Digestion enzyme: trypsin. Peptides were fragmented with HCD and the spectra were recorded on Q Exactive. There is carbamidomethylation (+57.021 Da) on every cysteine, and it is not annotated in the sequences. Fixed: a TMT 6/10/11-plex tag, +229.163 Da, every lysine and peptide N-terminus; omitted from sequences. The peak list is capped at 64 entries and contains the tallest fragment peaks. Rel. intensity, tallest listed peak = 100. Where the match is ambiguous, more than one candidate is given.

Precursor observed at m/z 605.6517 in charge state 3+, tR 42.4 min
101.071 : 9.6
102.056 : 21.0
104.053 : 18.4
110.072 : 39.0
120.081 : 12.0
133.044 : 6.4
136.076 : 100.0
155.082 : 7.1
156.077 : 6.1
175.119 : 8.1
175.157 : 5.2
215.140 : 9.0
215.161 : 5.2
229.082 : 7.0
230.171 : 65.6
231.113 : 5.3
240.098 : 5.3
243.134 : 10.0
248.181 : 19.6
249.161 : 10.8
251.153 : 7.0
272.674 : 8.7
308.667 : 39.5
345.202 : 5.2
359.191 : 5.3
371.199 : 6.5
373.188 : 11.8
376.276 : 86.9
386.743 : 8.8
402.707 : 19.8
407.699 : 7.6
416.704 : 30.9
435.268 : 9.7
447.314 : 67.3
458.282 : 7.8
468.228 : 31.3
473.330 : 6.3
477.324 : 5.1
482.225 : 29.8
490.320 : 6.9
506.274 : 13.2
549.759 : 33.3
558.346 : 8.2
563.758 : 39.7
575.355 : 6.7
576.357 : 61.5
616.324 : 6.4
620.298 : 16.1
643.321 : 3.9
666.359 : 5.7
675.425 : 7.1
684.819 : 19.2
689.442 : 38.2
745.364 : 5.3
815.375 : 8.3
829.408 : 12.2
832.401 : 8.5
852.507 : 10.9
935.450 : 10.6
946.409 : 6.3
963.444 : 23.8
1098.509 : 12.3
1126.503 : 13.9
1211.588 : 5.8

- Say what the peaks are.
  [(136.076, "imm Y"), (376.276, "y1"), (447.314, "y2"), (230.171, "intact tag"), (576.357, "y3"), (563.758, "b7^2+"), (308.667, "b3^2+"), (689.442, "y4"), (416.704, "b5^2+"), (482.225, "b6^2+"), (963.444, "b6"), (102.056, "imm E"), (684.819, "b9^2+"), (104.053, "imm M"), (620.298, "b8^2+"), (1126.503, "b7"), (1098.509, "a7"), (373.188, "b4^2+"), (852.507, "y5"), (935.450, "a6"), (243.134, "int LE"), (215.140, "int LE-CO"), (832.401, "b5"), (815.375, "b5-NH3"), (558.346, "y3-H2O"), (407.699, "b5-H2O^2+"), (251.153, "b2^2+"), (616.324, "b3"), (946.409, "b6-NH3"), (745.364, "b4")]

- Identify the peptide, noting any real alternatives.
  RDDESMYLEAK
Match probability: 99%

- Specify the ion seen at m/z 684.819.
  m/z 684.819 = b9^2+; the first 9 residues (RDDESMYLE), charge 2+.

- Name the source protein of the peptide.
  Actin related protein 2/3 complex, subunit 2 (ARPC2, A0A669C0Z2), residues 244 to 254.

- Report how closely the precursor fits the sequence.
  A theoretical m/z of 605.6501 puts the error at +2.6 ppm.